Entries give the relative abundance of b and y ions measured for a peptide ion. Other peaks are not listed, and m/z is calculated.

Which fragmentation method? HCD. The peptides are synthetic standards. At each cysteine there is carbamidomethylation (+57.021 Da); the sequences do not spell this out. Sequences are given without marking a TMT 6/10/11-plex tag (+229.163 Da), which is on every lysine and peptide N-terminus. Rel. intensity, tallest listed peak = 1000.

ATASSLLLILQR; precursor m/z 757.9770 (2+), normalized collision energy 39
175.119 = 940 (y1)
301.207 = 730 (b1)
303.178 = 150 (y2)
402.255 = 430 (b2)
416.262 = 220 (y3)
473.292 = 260 (b3)
529.346 = 180 (y4)
560.324 = 200 (b4)
642.430 = 140 (y5)
647.356 = 410 (b5)
755.514 = 130 (y6)
760.440 = 1000 (b6)
868.598 = 80 (y7)
873.524 = 980 (b7)
955.630 = 130 (y8)
986.608 = 710 (b8)
1042.662 = 220 (y9)
1099.692 = 230 (b9)
1113.699 = 250 (y10)
1212.776 = 60 (b10)
1214.747 = 430 (y11)
1340.835 = 60 (b11)

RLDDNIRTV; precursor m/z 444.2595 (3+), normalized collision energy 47
118.086 = 80 (y1)
193.639 = 290 (b1^2)
219.134 = 90 (y2)
250.181 = 20 (b2^2)
307.695 = 600 (b3^2)
365.208 = 1000 (b4^2)
375.235 = 140 (y3)
386.271 = 60 (b1)
422.230 = 510 (b5^2)
478.772 = 70 (b6^2)
488.319 = 80 (y4)
499.355 = 20 (b2)
602.362 = 120 (y5)
614.382 = 30 (b3)
717.389 = 30 (y6)
729.409 = 80 (b4)
832.416 = 30 (y7)
843.452 = 70 (b5)
945.500 = 20 (y8)

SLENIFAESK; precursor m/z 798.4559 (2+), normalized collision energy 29
317.202 = 300 (b1)
376.276 = 270 (y1)
430.286 = 270 (b2)
463.308 = 740 (y2)
559.329 = 620 (b3)
592.350 = 330 (y3)
663.387 = 470 (y4)
673.372 = 500 (b4)
786.456 = 880 (b5)
810.456 = 1000 (y5)
923.540 = 210 (y6)
933.524 = 420 (b6)
1004.561 = 290 (b7)
1037.583 = 430 (y7)
1133.604 = 470 (b8)
1166.625 = 230 (y8)
1220.636 = 120 (b9)
1279.710 = 190 (y9)

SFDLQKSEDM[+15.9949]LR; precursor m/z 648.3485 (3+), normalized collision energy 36
175.119 = 410 (y1)
288.203 = 100 (y2)
317.202 = 130 (b1)
435.238 = 130 (y3)
464.271 = 60 (b2)
550.265 = 20 (y4)
562.303 = 20 (y7^2)
579.298 = 740 (b3)
589.353 = 220 (b6^2)
626.332 = 20 (y8^2)
632.869 = 80 (b7^2)
682.874 = 130 (y9^2)
692.382 = 110 (b4)
697.390 = 170 (b8^2)
754.904 = 1000 (b9^2)
766.340 = 30 (y6)
813.922 = 20 (y11^2)
820.440 = 100 (b5)
828.421 = 100 (b10^2)
884.963 = 70 (b11^2)

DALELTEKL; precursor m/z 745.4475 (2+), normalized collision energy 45
345.197 = 1000 (b1)
416.234 = 800 (b2)
489.360 = 250 (y2)
529.318 = 440 (b3)
618.402 = 100 (y3)
658.361 = 670 (b4)
679.900 = 20 (b8^2)
719.450 = 150 (y4)
771.445 = 190 (b5)
832.534 = 70 (y5)
872.493 = 70 (b6)
961.577 = 50 (y6)
1001.535 = 50 (b7)
1074.661 = 20 (y7)
1145.698 = 30 (y8)

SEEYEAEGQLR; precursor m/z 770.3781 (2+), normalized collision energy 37
175.119 = 1000 (y1)
288.203 = 140 (y2)
317.202 = 340 (b1)
416.262 = 50 (y3)
446.245 = 430 (b2)
473.283 = 970 (y4)
575.287 = 630 (b3)
602.326 = 90 (y5)
673.363 = 480 (y6)
738.351 = 370 (b4)
802.405 = 120 (y7)
867.393 = 660 (b5)
938.430 = 390 (b6)
965.469 = 270 (y8)
1067.473 = 300 (b7)
1094.511 = 190 (y9)
1124.495 = 170 (b8)
1223.554 = 130 (y10)
1252.553 = 170 (b9)
1365.637 = 150 (b10)

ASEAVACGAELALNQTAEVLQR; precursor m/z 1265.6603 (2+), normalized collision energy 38
175.119 = 220 (y1)
301.207 = 320 (b1)
303.178 = 70 (y2)
388.239 = 210 (b2)
416.262 = 110 (y3)
515.330 = 220 (y4)
517.282 = 750 (b3)
588.319 = 1000 (b4)
644.373 = 70 (y5)
687.387 = 700 (b5)
715.410 = 100 (y6)
758.425 = 380 (b6)
816.457 = 90 (y7)
918.455 = 130 (b7)
944.516 = 70 (y8)
975.477 = 110 (b8)
1046.514 = 130 (b9)
1058.559 = 130 (y9)
1171.643 = 110 (y10)
1175.556 = 180 (b10)
1242.680 = 130 (y11)
1288.641 = 110 (b11)
1355.764 = 110 (y12)
1359.678 = 80 (b12)
1472.762 = 40 (b13)
1484.807 = 40 (y13)
1555.844 = 20 (y14)
1612.865 = 70 (y15)
1772.896 = 50 (y16)
1843.933 = 50 (y17)